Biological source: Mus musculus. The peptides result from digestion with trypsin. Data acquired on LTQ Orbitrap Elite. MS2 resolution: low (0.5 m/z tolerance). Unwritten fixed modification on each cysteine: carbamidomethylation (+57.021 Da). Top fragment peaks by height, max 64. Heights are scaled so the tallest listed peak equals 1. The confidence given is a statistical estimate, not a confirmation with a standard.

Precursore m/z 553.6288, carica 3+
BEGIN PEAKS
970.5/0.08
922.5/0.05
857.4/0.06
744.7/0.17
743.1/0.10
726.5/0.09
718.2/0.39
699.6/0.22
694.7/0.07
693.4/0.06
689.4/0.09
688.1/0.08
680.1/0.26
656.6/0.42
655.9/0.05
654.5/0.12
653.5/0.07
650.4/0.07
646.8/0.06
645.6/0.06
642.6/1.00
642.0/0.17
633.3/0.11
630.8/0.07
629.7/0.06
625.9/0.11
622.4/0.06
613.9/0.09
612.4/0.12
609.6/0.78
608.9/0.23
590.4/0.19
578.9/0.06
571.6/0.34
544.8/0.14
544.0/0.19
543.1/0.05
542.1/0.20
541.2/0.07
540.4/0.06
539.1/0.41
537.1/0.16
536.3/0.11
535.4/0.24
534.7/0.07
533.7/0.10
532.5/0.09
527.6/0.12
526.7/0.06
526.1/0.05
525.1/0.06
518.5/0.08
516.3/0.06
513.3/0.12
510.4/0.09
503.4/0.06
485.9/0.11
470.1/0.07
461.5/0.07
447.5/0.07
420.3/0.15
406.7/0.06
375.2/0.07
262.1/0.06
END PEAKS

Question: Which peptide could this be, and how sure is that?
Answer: [+43.0058]-QLDEKEALVSQLSR
Reliability: 85%

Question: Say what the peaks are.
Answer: 262.1 (y2); 375.2 (y3); 420.3 (b7-H2O²⁺); 485.9 (b8²⁺); 503.4 (y4); 535.4 (b9²⁺); 578.9 (b10²⁺); 590.4 (y5); 642.6 (b11²⁺); 688.1 (y12²⁺); 689.4 (y6); 699.6 (b12²⁺); 743.1 (b13²⁺); 744.7 (y13²⁺); 857.4 (b7); 970.5 (b8)